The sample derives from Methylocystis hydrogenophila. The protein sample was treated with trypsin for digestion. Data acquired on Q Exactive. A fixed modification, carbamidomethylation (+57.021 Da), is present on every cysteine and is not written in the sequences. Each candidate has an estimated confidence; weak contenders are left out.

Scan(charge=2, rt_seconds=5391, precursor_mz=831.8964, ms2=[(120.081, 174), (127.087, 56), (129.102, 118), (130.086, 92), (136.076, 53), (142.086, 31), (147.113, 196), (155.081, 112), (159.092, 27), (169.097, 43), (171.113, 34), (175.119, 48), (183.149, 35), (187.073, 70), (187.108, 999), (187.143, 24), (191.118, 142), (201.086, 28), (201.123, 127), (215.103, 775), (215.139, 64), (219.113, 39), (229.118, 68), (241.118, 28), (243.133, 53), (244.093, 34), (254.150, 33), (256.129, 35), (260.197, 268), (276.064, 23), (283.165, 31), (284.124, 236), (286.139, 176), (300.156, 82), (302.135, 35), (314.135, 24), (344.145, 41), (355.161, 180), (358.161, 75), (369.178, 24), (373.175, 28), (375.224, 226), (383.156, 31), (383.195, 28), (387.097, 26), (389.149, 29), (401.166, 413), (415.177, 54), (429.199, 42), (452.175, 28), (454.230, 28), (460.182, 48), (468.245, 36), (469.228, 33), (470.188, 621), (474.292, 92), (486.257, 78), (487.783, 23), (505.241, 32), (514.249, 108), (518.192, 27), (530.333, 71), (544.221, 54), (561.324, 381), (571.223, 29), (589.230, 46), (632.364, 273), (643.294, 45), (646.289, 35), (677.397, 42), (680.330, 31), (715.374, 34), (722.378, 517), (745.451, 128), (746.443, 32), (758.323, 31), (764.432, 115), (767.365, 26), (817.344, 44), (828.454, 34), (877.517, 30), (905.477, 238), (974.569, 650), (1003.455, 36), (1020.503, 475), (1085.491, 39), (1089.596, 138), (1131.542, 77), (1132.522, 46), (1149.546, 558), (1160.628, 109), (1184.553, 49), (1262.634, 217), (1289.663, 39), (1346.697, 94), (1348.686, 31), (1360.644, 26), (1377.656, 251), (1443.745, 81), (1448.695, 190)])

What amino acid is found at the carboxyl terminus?
Lysine [K].

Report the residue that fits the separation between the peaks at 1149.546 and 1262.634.
Taking the difference yields 113.088, in agreement with leucine or isoleucine (L/I), residue mass 113.084.

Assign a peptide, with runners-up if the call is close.
DVADLEDCLASVDLK (99%)

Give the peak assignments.
mz,ion
147.11,y1
260.20,y2
375.22,y3
474.29,y4
561.32,y5
632.36,y6
745.45,y7
905.48,y8
1020.50,y9
1149.55,y10
1262.63,y11
1377.66,y12
1448.70,y13
215.10,b2
286.14,b3
401.17,b4
514.25,b5
643.29,b6
758.32,b7
129.10,y1-H2O
130.09,y1-NH3
1131.54,y10-H2O
1132.52,y10-NH3
680.33,y12-H2O 2+
383.16,b4-H2O
187.11,a2
373.18,a4
486.26,a5
171.11,internal VA
187.07,internal AD
201.12,internal DL-CO
215.14,internal LE-CO
229.12,internal DL
243.13,internal LE
276.06,internal DC
284.12,internal SVD-H2O
300.16,internal ADL
302.14,internal SVD
358.16,internal DLE
389.15,internal DCL
429.20,internal ADLE
460.18,internal DCLA
518.19,internal LEDC

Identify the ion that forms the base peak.
The peak at m/z 187.108 is assigned to a2, which represents the first 2 residues (DV), charge 1+, minus CO.